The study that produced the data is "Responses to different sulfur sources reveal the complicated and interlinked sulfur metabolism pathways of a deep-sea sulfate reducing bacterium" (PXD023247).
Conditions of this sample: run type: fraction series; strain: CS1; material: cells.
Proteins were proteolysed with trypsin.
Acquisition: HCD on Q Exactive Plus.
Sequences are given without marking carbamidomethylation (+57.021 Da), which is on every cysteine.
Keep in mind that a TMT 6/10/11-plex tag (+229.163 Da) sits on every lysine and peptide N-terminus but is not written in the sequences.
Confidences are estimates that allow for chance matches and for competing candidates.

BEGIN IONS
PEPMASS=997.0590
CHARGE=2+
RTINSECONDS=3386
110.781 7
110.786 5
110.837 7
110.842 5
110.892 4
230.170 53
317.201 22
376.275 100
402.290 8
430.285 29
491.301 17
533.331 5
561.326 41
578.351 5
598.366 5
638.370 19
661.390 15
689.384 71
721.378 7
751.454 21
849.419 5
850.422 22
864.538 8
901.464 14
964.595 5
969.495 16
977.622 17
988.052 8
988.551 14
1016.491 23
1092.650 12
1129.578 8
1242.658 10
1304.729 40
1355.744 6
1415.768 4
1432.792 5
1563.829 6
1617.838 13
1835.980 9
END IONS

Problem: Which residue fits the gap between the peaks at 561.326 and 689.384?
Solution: The gap equals 128.058 and corresponds to glutamine (Q), which has a residue mass of 128.059.

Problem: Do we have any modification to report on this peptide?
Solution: No, none.

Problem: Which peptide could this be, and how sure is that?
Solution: SLMQPDDLILFDK - firm

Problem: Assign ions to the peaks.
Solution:
* 376.275 = y1
* 491.301 = y2
* 638.370 = y3
* 751.454 = y4
* 864.538 = y5
* 977.622 = y6
* 1092.650 = y7
* 1304.729 = y9
* 1432.792 = y10
* 1563.829 = y11
* 317.201 = b1
* 430.285 = b2
* 561.326 = b3
* 689.384 = b4
* 901.464 = b6
* 1016.491 = b7
* 1129.578 = b8
* 1242.658 = b9
* 1355.744 = b10
* 1617.838 = b12
* 1415.768 = y10-17
* 402.290 = a2
* 533.331 = a3
* 661.390 = a4
* 988.052 = parent-18^2+
* 988.551 = parent-17^2+
* 230.170 = intact tag